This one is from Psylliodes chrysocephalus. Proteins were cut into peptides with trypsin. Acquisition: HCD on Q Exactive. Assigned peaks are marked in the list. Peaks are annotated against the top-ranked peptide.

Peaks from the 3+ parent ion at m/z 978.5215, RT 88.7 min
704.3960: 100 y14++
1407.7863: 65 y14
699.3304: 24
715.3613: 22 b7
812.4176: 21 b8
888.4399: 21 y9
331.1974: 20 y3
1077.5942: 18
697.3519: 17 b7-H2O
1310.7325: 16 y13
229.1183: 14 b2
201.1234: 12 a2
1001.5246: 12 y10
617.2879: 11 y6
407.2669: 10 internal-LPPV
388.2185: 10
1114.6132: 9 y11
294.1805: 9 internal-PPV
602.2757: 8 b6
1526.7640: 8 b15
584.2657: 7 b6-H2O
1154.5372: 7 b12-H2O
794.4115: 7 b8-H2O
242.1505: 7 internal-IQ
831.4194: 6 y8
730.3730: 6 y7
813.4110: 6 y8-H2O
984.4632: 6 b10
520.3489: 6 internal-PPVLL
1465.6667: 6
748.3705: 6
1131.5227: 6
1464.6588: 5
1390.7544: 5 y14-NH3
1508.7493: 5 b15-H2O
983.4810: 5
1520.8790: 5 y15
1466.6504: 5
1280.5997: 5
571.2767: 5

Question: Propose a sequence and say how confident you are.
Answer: DIGSQTLPDGSTIQLPPVLLGTLGNDPSK
ID confidence: 0.99